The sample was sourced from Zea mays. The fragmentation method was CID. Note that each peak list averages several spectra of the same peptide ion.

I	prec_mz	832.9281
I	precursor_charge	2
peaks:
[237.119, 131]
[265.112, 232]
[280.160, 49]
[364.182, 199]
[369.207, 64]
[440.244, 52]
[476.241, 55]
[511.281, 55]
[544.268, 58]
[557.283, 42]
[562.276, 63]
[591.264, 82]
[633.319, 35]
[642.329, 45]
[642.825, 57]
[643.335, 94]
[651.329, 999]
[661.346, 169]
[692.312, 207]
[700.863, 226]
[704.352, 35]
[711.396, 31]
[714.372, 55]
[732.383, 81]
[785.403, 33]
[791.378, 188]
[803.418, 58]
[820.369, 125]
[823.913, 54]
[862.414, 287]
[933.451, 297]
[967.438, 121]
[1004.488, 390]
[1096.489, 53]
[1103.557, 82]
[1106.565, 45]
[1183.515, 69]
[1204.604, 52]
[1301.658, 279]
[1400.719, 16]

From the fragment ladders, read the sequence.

In neutral form, the 2+ precursor at m/z 832.9281 has a mass of 1663.842 Da.

y series, read from the C-terminus, starting from water plus a proton (19.018):
y 476.241: +457.223 = an unread stretch
y 591.264: +115.023 = D
y 692.312: +101.048 = T
y 791.378: +99.066 = V
y 862.414: +71.036 = A
y 933.451: +71.037 = A
y 1004.488: +71.037 = A
y 1103.557: +99.069 = V
y 1204.604: +101.047 = T
y 1301.658: +97.054 = P
y 1400.719: +99.061 = V
Taking the last y ion from MH+ leaves 264.13 = possibly T + Y

b series (read from the N-terminus; start 1.007, a proton):
b2 265.112: +264.105 = possibly T + Y
b3 364.182: +99.070 = V
b5 562.276: +198.094 = possibly P + T
b6 661.346: +99.070 = V
b7 732.383: +71.037 = A
b8 803.418: +71.035 = A

So far the sequence reads [264.105 Da]VPTVAAAVTD[457.223 Da], with masses in place of the unread parts.

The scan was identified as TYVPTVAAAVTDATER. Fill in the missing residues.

TY weighs 264.111, for the gap of 264.105.
ATER weighs 457.228, for the gap of 457.223.
The whole peptide comes to 1663.842 Da, against 1663.842 measured.

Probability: 99%
Identified fragments:
- a2, 237.119
- b2, 265.112
- b3, 364.182
- int(PTVA), 369.207
- int(PTVAA), 440.244
- y4, 476.241
- int(PTVAAA), 511.281
- b5-H2O, 544.268
- b5, 562.276
- y5, 591.264
- y13-H2O²⁺, 642.329
- y13-H2O²⁺ 13C, 642.825
- b6-H2O, 643.335
- y13²⁺, 651.329
- b6, 661.346
- y6, 692.312
- y14²⁺, 700.863
- b7-H2O, 714.372
- b7, 732.383
- b8-H2O, 785.403
- y7, 791.378
- b8, 803.418
- precursor-H2O²⁺, 823.913
- y8, 862.414
- y9, 933.451
- y10, 1004.488
- y11, 1103.557
- y12, 1204.604
- y13, 1301.658
- y14, 1400.719